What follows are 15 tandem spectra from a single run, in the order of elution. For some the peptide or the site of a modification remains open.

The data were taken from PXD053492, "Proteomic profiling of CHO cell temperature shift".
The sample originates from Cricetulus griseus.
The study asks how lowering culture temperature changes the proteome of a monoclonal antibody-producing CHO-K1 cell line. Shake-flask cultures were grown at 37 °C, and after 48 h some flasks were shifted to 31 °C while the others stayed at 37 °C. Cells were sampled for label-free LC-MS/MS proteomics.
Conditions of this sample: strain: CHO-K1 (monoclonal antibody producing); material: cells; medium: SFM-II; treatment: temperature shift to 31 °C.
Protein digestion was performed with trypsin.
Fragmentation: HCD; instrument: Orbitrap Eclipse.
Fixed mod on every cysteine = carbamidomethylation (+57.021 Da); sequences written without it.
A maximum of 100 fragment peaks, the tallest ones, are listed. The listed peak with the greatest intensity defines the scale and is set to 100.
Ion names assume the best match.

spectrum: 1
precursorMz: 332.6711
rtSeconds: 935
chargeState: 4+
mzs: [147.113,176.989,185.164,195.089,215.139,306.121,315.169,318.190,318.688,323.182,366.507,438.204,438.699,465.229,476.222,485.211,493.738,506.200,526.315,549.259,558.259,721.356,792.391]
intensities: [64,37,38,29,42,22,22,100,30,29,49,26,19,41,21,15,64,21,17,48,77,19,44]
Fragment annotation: 558.259 = y10(2+); 493.738 = y9(2+); 147.113 = y1; 549.259 = y10-18(2+); 792.391 = y7; 465.229 = y8(2+); 185.164 = a2; 195.089 = internal GH; 721.356 = y6
Interpretation: VLEGHAEKDAMK (confidence 0.99)
Calculated monoisotopic mass: 1326.6602 Da
Intensity explained: 49%
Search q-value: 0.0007
Protein match: Lupus La protein homolog (Ssb, G3GU92)
Precursor neutral mass: 1326.655 Da

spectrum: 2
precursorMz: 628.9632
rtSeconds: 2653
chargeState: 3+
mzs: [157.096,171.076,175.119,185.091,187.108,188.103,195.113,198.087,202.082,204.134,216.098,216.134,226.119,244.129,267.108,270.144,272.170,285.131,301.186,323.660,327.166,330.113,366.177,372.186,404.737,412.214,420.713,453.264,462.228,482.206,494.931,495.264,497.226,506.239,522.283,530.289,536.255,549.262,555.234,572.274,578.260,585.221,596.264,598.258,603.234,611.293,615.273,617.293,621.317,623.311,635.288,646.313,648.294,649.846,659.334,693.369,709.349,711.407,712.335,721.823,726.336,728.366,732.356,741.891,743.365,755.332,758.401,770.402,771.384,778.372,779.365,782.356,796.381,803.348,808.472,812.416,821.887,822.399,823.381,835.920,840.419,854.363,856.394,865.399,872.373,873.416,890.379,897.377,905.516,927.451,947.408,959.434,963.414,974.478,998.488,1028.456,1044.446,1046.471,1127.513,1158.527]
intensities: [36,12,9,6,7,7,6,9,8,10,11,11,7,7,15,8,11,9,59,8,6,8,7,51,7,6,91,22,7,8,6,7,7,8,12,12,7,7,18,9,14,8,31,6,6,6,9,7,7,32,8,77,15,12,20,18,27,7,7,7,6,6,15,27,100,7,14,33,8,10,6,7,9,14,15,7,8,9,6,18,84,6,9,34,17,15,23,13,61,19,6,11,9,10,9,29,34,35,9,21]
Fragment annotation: 905.516 = y8; 770.402 = y15(2+); 741.891 = y14(2+); 453.264 = y8(2+); 693.369 = y13(2+); 808.472 = y7; 171.076 = a2; 649.846 = y12(2+); 272.170 = y2; 175.119 = y1; 711.407 = y6; 404.737 = y7(2+)
Interpretation: (pyro)-QSM(ox)GPSGQAHPPPQTLPR (confidence 0.90)
Calculated monoisotopic mass: 1883.8948 Da
Intensity explained: 14%
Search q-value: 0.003
Precursor neutral mass: 1883.868 Da
Probable second peptide in the scan: GVSTVFHCASPPPSSNNK/3 at m/z 629.29, with 157.096 = b2; 244.129 = b3; 462.228 = y4; 549.262 = y5; 646.313 = y6; 728.366 = b7; 743.365 = y7; 840.419 = y8; 927.451 = y9; 959.434 = b9; 998.488 = y10; 1046.471 = b10

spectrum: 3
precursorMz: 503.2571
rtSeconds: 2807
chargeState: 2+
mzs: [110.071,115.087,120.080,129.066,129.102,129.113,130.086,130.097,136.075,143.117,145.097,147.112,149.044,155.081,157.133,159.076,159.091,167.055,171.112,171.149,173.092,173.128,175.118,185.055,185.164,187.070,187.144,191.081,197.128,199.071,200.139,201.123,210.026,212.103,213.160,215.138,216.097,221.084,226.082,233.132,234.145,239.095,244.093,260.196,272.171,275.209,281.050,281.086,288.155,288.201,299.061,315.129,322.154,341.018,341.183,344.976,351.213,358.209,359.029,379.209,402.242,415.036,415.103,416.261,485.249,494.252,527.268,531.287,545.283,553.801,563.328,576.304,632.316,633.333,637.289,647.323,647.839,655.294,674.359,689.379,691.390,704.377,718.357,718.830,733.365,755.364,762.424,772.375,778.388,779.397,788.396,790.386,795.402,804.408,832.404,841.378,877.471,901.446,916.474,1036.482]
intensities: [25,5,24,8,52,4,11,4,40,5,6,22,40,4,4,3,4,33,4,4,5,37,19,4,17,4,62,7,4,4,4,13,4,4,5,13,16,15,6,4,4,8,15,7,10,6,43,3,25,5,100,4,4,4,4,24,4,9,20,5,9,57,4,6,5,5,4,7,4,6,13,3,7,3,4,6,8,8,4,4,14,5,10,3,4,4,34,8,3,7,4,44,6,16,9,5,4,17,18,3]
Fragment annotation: 762.424 = y7; 120.080 = immonium F; 175.118 = y1; 216.097 = a2; 244.093 = b2; 691.390 = y6; 226.082 = b2-18; 494.252 = prec-18(2+); 379.209 = y3; 315.129 = b3; 674.359 = y6-17; 129.113 = immonium R
Interpretation: ENAPSKGFR (confidence 0.90)
Calculated monoisotopic mass: 1004.5039 Da
Intensity explained: 12%
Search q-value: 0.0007
Precursor neutral mass: 1004.500 Da

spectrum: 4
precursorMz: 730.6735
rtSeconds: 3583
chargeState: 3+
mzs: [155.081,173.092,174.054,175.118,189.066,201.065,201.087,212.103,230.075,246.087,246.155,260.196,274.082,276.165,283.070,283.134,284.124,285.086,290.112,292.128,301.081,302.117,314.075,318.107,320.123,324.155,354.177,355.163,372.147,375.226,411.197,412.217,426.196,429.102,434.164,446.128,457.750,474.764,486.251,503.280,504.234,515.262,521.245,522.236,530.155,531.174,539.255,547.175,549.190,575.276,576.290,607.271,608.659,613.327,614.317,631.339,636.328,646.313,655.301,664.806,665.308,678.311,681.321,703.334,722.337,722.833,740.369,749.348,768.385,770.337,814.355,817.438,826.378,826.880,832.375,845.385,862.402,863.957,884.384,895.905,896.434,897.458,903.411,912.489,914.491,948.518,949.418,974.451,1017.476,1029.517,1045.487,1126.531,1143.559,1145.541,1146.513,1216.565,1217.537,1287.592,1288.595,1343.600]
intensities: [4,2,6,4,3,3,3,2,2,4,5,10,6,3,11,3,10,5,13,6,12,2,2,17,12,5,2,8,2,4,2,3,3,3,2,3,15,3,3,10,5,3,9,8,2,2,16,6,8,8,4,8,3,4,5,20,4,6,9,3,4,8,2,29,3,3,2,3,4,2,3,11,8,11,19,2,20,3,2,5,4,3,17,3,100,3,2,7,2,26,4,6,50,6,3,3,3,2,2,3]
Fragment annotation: 703.334 = y7; 862.402 = b10; 832.375 = y8; 903.411 = y9; 539.255 = b7; 826.880 = y17(2+) M+1; 284.124 = internal EPG; 521.245 = b7-18; 575.276 = y5; 355.163 = internal PGEA; 826.378 = y17(2+); 607.271 = y13-18(2+); 974.451 = y10; 646.313 = y6; 246.155 = y2; 324.155 = internal PPE; 175.118 = y1; 665.308 = y14(2+) M+1; 155.081 = b2; 1045.487 = y11; 664.806 = y14(2+); 1216.565 = b14; 426.196 = internal PGEAA; 212.103 = b3; 354.177 = b5; 1288.595 = b15 M+1; 1287.592 = b15; 411.197 = b6
Interpretation: GPGAAGQPPEPGEAAAEGAAEEAR (confidence 0.99)
Calculated monoisotopic mass: 2188.9985 Da
Intensity explained: 30%
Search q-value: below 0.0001
Protein match: Golgi resident protein GCP60 (A0A8C2LIF3)
Precursor neutral mass: 2188.999 Da

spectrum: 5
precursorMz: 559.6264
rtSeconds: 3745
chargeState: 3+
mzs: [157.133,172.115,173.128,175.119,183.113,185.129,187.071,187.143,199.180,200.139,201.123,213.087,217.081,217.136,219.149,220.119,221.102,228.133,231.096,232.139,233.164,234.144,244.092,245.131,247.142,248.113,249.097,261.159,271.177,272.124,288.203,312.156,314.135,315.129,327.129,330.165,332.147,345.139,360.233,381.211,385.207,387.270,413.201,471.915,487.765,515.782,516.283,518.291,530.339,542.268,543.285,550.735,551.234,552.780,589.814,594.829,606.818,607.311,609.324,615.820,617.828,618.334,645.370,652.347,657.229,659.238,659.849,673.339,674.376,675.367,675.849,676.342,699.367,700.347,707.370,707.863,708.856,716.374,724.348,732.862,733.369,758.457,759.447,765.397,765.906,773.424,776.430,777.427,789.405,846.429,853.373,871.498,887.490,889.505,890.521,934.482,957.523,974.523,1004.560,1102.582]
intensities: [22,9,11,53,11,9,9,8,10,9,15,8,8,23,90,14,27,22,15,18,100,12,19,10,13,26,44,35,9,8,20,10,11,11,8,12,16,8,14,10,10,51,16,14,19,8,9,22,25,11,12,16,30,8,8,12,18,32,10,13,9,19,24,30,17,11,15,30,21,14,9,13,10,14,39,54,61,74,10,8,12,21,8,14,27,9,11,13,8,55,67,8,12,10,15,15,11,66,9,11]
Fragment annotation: 233.164 = a2; 974.523 = y9; 708.856 = y13(2+); 175.119 = y1; 261.159 = b2; 607.311 = y11-17(2+); 673.339 = y12(2+); 530.339 = y5; 645.370 = y6; 758.457 = y7; 487.765 = y9(2+); 232.139 = y2; 606.818 = y11-18(2+); 360.233 = y3; 700.347 = y13-17(2+); 765.397 = y14(2+); 615.820 = y11(2+); 887.490 = y8; 330.165 = internal SEI; 543.285 = y10-17(2+); 315.129 = internal ADQ; 1102.582 = y10; 312.156 = internal SEI-18; 345.139 = internal QSE; 327.129 = internal QSE-18
Interpretation: FLADQQSEIDGLKGR (confidence 0.90)
Calculated monoisotopic mass: 1675.8529 Da
Intensity explained: 32%
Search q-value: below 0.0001
Protein match: Nucleoprotein TPR (Tpr, A0A8C2MUJ2)
Precursor neutral mass: 1675.857 Da

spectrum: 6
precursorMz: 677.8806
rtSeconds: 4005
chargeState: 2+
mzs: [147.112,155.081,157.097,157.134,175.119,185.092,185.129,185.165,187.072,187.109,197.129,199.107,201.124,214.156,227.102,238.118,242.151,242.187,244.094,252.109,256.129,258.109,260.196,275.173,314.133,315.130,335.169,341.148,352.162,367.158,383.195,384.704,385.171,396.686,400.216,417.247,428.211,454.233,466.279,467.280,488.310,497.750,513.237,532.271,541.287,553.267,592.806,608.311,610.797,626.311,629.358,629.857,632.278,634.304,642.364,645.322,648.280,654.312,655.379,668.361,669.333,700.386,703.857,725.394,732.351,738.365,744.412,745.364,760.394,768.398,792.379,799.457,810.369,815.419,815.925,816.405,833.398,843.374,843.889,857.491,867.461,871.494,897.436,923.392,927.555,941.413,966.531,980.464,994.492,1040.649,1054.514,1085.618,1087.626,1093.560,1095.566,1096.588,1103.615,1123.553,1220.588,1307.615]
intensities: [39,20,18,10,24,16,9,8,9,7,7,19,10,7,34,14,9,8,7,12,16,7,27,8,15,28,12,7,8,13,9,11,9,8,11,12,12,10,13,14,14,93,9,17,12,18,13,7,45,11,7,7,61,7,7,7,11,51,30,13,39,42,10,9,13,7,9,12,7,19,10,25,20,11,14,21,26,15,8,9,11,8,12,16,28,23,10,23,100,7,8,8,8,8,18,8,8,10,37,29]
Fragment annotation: 700.386 = y6; 147.112 = y1; 655.379 = b7; 927.555 = y8; 315.130 = b4; 260.196 = y2; 799.457 = y7; 1095.566 = b11; 488.310 = y4; 428.211 = b5; 867.461 = b9; 400.216 = a5; 966.531 = b10; 242.187 = y2-18; 642.364 = y12(2+); 1040.649 = y9
Interpretation: AGGEIKVPDVELK (confidence 0.99)
Calculated monoisotopic mass: 1353.7504 Da
Intensity explained: 19%
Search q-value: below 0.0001
Precursor neutral mass: 1353.747 Da
Probable second peptide in the scan: GPTEQLVSPEPEVHDIER/3 at m/z 678.00, with 155.081 = b2; 175.119 = y1; 256.129 = b3; 385.171 = b4; 417.247 = y3; 532.271 = y4; 626.311 = b6; 669.333 = y5; 768.398 = y6; 994.492 = y8; 1220.588 = y10

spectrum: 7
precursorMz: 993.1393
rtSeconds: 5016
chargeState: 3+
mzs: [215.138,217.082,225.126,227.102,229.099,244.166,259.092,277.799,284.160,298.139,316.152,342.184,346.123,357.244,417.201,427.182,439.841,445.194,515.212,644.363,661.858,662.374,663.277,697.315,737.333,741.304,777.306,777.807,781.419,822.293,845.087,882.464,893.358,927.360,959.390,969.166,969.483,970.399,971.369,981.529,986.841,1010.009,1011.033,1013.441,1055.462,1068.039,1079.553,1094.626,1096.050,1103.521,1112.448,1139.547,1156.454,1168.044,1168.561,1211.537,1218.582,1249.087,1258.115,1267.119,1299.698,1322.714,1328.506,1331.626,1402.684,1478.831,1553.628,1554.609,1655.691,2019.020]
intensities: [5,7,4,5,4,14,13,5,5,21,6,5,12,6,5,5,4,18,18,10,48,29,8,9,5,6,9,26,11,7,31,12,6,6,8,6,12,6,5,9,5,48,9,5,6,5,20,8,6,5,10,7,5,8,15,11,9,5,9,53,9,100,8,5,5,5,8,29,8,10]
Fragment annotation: 1322.714 = y12; 1267.119 = y25(2+); 1010.009 = y19(2+); 661.858 = y12(2+); 298.139 = b3-18; 445.194 = b4; 244.166 = y2; 259.092 = internal EE; 882.464 = y8; 346.123 = internal SEE; 781.419 = y7; 644.363 = y6; 2019.020 = y19; 1218.582 = y24(2+); 981.529 = y9; 1258.115 = y25-18(2+); 1168.044 = y23(2+); 1655.691 = b17; 1094.626 = y10; 959.390 = b10; 217.082 = internal SE; 1139.547 = y22(2+); 357.244 = y3; 316.152 = b3; 1096.050 = y21(2+); 1478.831 = y14; 1331.626 = y26(2+); 227.102 = internal EP; 342.184 = internal PML; 427.182 = b4-18; 229.099 = internal PM
Interpretation: VSEEPTGSGDPEADQGVPMLVTHGTELPK (confidence 0.99)
Calculated monoisotopic mass: 2976.4022 Da
Intensity explained: 57%
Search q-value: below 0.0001
Precursor neutral mass: 2976.396 Da

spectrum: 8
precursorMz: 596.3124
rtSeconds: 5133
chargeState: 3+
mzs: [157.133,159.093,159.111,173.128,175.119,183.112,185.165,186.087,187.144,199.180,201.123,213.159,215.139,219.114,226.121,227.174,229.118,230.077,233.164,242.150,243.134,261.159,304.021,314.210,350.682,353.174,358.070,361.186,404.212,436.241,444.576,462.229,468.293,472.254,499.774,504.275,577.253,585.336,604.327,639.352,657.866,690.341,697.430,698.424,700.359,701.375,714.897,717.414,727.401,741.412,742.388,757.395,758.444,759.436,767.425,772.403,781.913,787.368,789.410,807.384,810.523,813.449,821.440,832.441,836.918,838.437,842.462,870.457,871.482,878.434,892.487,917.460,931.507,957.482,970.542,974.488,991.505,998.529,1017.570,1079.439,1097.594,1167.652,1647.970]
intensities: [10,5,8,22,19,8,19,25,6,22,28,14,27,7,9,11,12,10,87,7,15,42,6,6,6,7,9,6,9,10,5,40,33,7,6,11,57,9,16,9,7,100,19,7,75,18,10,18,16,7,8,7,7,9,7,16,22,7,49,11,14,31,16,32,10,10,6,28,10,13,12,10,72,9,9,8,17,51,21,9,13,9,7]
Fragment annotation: 690.341 = y6; 700.359 = b6; 577.253 = y5; 998.529 = b9; 789.410 = y7; 462.229 = y4; 813.449 = b7; 870.457 = b8; 175.119 = y1; 772.403 = y14(2+); 1097.594 = b10; 917.460 = y8; 957.482 = y9-17; 585.336 = b5; 974.488 = y9; 742.388 = b14(2+); 472.254 = b4; 350.682 = b6(2+); 499.774 = b9(2+); 361.186 = y3
Interpretation: SREVLDLGQVLDTGER (confidence 0.99)
Calculated monoisotopic mass: 1785.9221 Da
Intensity explained: 37%
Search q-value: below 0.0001
Precursor neutral mass: 1785.915 Da
Probable second peptide in the scan: FIVDLTVQEK/2 at m/z 596.33, with 261.159 = b2; 404.212 = y3; 604.327 = y5; 717.414 = y6; 832.441 = y7; 931.507 = y8

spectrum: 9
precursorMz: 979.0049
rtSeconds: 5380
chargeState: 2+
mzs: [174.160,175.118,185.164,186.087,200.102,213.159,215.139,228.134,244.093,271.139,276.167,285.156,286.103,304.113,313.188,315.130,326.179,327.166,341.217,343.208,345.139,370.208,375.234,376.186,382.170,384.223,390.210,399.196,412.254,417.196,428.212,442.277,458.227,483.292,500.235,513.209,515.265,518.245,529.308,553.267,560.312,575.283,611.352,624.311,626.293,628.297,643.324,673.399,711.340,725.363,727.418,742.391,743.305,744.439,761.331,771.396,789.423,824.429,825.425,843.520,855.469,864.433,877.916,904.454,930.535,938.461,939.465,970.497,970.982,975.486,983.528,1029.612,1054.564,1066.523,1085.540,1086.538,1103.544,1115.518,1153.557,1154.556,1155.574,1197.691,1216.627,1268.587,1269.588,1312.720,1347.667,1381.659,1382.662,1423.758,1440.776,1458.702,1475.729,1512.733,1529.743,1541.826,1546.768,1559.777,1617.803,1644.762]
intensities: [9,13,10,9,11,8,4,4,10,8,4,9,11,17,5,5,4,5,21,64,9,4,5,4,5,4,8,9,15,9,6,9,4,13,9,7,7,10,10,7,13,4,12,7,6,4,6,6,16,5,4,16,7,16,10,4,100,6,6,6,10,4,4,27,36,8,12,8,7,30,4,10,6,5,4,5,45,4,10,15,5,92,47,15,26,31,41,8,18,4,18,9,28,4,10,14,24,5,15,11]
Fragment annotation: 186.087 = b2; 285.156 = b3; 970.497 = prec-17(2+); 1559.777 = y13; 771.396 = y13-18(2+)
Interpretation: GQVLNSQELHELYEGLK (confidence 0.60)
Precursor neutral mass: 1955.995 Da
Probable second peptide in the scan: LAQDFLDSQNLSAYNTR/2 at m/z 978.47, with 175.118 = y1; 276.167 = y2; 313.188 = b3; 390.210 = y3; 428.212 = b4; 575.283 = b5; 624.311 = y5; 711.340 = y6; 824.429 = y7; 1066.523 = y9; 1153.557 = y10; 1268.587 = y11

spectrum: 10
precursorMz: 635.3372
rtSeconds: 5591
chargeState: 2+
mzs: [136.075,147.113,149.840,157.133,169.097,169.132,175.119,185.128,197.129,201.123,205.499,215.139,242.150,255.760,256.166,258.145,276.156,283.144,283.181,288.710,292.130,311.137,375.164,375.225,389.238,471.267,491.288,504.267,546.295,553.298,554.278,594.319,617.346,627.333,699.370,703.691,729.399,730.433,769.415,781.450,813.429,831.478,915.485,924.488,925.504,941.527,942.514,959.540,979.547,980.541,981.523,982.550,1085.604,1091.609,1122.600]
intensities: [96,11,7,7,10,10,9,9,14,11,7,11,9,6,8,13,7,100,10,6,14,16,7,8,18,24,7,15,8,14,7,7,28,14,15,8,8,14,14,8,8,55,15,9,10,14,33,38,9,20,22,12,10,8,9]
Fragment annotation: 283.144 = a2; 136.075 = immonium Y; 831.478 = y7; 959.540 = y8; 942.514 = y8-17; 617.346 = y5; 471.267 = y8-18(2+); 389.238 = y3; 311.137 = b2; 504.267 = y4; 197.129 = internal TL-18; 292.130 = internal YQ; 730.433 = y6; 553.298 = y9-17(2+); 941.527 = y8-18; 258.145 = y2-18; 147.113 = y1; 215.139 = internal TL; 1122.600 = y9; 276.156 = y2
Interpretation: FYQTLLDLEK (confidence 0.99)
Calculated monoisotopic mass: 1268.6653 Da
Intensity explained: 62%
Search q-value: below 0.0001
Protein match: 3-keto-steroid reductase/17-beta-hydroxysteroid dehydrogenase 7 (Hsd17b7, A0A8C2LZB1)
Precursor neutral mass: 1268.660 Da

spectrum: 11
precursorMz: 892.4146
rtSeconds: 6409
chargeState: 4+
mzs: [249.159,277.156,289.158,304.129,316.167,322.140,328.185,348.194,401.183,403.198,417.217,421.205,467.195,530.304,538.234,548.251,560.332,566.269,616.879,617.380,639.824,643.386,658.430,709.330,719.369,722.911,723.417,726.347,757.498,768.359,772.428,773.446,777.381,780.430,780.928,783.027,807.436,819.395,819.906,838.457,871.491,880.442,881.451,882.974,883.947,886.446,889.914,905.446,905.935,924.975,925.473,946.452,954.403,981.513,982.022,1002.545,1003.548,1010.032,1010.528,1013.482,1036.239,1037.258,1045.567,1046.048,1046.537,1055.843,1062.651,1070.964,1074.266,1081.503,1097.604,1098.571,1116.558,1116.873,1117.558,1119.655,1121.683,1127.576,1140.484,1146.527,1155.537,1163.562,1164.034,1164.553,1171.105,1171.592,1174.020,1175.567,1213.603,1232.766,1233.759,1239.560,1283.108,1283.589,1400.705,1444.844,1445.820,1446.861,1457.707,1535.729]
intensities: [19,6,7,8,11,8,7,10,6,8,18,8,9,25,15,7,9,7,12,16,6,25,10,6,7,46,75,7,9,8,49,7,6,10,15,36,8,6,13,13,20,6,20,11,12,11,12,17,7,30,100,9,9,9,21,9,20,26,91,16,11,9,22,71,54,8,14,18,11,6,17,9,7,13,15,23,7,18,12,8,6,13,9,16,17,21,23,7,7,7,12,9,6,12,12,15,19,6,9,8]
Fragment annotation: 772.428 = y6; 643.386 = y5; 530.304 = y4; 871.491 = y7; 417.217 = y3; 1117.558 = y9; 1116.873 = y30(3+); 1400.705 = y12; 1457.707 = y13; 1002.545 = y8; 289.158 = y2; 777.381 = y14-17(2+)
Interpretation: MSPSTSDVTVHLESCHLDLGPEGDMVELIQNR (confidence 0.90)
Calculated monoisotopic mass: 3565.6487 Da
Intensity explained: 13%
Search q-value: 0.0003
Protein match: Endoglin (Eng, A0A8C2MBV1)
Precursor neutral mass: 3565.629 Da

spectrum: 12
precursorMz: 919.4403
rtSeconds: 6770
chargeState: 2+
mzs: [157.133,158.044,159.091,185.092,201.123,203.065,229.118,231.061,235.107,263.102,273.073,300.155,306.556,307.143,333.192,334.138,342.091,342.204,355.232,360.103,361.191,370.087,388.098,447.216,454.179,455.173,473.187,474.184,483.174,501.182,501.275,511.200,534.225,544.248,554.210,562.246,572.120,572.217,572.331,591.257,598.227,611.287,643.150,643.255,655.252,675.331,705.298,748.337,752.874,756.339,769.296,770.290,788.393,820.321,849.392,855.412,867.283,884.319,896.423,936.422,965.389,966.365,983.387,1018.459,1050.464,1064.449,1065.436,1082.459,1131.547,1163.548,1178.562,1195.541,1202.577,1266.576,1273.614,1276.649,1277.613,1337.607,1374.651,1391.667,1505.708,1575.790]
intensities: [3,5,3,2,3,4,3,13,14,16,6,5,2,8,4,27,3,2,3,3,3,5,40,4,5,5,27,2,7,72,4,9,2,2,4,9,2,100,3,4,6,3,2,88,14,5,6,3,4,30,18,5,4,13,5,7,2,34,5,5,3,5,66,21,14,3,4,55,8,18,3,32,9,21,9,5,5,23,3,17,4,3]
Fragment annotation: 334.138 = b3; 1163.548 = y9; 1391.667 = y11; 263.102 = b2; 235.107 = a2; 1050.464 = y8; 562.246 = b5; 936.422 = y7; 675.331 = b6; 849.392 = y6; 1276.649 = y10; 333.192 = y2; 1505.708 = b13; 788.393 = y13(2+); 447.216 = b4; 752.874 = y12(2+); 159.091 = immonium W; 611.287 = y4; 1575.790 = y13; 1374.651 = y11-17; 748.337 = y5; 544.248 = b5-18
Interpretation: DFAIDIINSTHDYWK (confidence 0.99)
Calculated monoisotopic mass: 1836.8683 Da
Intensity explained: 17%
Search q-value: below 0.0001
Precursor neutral mass: 1836.866 Da

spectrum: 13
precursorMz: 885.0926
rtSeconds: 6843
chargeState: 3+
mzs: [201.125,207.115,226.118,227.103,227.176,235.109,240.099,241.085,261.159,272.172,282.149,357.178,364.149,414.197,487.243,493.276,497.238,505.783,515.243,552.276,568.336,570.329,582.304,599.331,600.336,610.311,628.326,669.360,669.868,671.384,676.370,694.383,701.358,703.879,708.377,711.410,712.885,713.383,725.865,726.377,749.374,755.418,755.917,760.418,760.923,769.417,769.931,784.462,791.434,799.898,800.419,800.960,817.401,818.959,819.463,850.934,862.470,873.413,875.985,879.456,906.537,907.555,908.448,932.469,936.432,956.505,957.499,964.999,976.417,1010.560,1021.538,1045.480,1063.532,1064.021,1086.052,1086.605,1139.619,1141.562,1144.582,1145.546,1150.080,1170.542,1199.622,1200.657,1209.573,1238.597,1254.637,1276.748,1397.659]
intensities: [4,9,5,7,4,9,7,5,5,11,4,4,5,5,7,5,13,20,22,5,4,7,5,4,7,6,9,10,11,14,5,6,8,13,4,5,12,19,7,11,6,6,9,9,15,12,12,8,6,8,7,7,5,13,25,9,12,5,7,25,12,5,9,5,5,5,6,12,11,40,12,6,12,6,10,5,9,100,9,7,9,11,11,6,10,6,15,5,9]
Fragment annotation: 1141.562 = b11; 1010.560 = y9; 505.783 = y9(2+); 671.384 = y6; 272.172 = y2; 1139.619 = y10; 784.462 = y7; 570.329 = y5; 694.383 = b7-17; 1238.597 = b12-18; 711.410 = b7; 414.197 = b4; 357.178 = internal ADVA
Interpretation: QADVALLEETADEEEPELTANLPR (confidence 0.90)
Calculated monoisotopic mass: 2652.2766 Da
Intensity explained: 26%
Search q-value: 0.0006
Precursor neutral mass: 2652.256 Da

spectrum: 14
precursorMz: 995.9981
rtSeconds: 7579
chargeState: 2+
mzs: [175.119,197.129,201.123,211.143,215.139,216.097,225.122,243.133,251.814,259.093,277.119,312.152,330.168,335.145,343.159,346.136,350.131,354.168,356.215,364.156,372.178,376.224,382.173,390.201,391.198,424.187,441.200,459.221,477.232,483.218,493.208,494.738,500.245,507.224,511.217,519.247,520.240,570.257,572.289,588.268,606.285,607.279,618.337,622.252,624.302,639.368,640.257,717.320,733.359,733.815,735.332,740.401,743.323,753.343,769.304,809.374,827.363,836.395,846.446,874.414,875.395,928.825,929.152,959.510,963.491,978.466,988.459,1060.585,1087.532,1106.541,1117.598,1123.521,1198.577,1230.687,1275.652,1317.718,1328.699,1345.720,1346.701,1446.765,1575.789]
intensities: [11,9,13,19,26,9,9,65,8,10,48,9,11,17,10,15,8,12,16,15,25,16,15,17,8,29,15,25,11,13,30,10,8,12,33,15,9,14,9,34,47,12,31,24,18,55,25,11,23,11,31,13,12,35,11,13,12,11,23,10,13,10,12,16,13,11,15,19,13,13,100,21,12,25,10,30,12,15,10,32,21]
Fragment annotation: 1117.598 = y10; 1446.765 = y13; 618.337 = y5; 1317.718 = y12; 1230.687 = y11; 733.359 = y6; 846.446 = y7; 1575.789 = y14; 1060.585 = y9; 335.145 = y2; 201.123 = b2; 743.323 = b7-18; 330.168 = internal ESI; 175.119 = y1; 874.414 = b8; 312.152 = internal ESI-18
Interpretation: LSSQEESIGTLLDGIICR (confidence 0.90)
Calculated monoisotopic mass: 1990.0041 Da
Intensity explained: 25%
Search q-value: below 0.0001
Protein match: EKC/KEOPS complex subunit TPRKB (H671_8g19559, A0A061HZ40)
Precursor neutral mass: 1989.982 Da

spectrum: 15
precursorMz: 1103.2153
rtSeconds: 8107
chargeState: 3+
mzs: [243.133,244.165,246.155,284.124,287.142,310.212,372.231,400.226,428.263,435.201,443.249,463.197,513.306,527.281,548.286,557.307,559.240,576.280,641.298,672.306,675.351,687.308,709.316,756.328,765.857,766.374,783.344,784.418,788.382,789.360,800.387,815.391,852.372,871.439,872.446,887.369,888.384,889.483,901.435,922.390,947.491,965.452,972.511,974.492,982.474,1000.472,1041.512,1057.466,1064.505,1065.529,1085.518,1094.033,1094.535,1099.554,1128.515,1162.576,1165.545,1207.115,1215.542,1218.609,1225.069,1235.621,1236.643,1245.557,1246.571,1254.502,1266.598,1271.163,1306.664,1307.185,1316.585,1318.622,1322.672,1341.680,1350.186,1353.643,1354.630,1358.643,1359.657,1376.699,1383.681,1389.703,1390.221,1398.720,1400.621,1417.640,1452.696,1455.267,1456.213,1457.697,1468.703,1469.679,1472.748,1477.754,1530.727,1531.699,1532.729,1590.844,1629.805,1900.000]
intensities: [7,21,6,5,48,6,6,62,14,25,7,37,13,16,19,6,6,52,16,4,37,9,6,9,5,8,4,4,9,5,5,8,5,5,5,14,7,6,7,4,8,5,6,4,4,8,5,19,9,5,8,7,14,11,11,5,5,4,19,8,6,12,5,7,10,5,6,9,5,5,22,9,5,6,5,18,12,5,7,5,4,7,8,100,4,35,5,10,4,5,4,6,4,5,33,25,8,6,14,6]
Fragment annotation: 244.165 = y2; 1353.643 = y12; 527.281 = y5; 1099.554 = b10; 1064.505 = y9; 687.308 = y6; 901.435 = y8; 1341.680 = b12; 1266.598 = y11; 559.240 = b5; 1165.545 = y10; 1452.696 = y13; 800.387 = b7; 783.344 = b7-17; 982.474 = b9-18
Interpretation: ITDNDIQSLVLEIEGTNVSTTYITCPADPK (confidence 0.90)
Calculated monoisotopic mass: 3306.6177 Da
Intensity explained: 11%
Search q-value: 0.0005
Precursor neutral mass: 3306.624 Da